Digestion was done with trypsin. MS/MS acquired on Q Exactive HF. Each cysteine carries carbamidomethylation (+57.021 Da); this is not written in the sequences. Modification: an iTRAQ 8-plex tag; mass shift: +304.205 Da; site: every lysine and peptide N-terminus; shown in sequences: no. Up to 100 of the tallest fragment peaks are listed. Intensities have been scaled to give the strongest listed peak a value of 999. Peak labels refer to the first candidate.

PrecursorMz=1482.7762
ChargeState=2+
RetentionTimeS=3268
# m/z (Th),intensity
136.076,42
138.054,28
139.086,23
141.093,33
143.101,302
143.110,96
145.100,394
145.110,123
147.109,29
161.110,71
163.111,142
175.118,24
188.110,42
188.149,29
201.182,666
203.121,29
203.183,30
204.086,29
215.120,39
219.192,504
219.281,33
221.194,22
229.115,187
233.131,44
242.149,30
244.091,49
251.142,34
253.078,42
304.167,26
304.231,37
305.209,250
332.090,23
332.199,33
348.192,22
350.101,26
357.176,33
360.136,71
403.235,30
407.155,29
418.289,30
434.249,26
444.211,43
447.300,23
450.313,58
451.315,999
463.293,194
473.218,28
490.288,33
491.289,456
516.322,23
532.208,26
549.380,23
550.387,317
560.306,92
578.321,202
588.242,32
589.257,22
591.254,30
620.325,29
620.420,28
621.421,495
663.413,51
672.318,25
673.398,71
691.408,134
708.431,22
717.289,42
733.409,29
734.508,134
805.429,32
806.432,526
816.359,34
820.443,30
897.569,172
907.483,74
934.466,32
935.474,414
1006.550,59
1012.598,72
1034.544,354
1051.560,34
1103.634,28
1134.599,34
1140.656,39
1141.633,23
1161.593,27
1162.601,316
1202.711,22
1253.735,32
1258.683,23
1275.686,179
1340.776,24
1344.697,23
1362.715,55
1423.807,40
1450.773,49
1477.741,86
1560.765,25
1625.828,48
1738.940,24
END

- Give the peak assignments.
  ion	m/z
Y immonium	136.076
QL internal	242.149
QD internal	244.091
tag ion	305.209
SDM(ox)-H2O internal	332.090
YIA internal	348.192
SDM(ox) internal	350.101
EVQ internal	357.176
QDY internal	407.155
QLSD internal	444.211
y(1)	451.315
a(1)	463.293
b(1)	491.289
y(2)	550.387
b(2)-H2O	560.306
b(2)	578.321
y(3)	621.421
a(3)	663.413
b(3)-H2O	673.398
b(3)	691.408
y(4)	734.508
b(4)	806.432
y(5)	897.569
a(5)	907.483
b(5)	935.474
a(6)	1006.550
y(6)	1012.598
b(6)	1034.544
a(7)	1134.599
y(7)	1140.656
b(7)	1162.601
y(8)	1253.735
b(8)	1275.686
y(9)	1340.776
b(9)-H2O	1344.697
b(9)	1362.715
y(10)-CH4SO	1423.807
p-CH4SO++	1450.773
b(10)	1477.741
y(13)-CH4SO	1738.940

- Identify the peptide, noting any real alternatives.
  WSLDEVQLSDM(ox)SLQDYIAVK (prob. 0.99)

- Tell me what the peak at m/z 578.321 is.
  It is b(2) at m/z 578.321: the first 2 residues (WS), charge 1+.

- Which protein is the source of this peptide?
  Small ribosomal subunit protein uS7 domain-containing protein (C7M84_023744, A0A423U2Y2), residues 29 to 48.

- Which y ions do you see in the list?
  y1, y2, y3, y4, y5, y6, y7, y8 and y9.

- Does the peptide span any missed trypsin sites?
  No site was missed.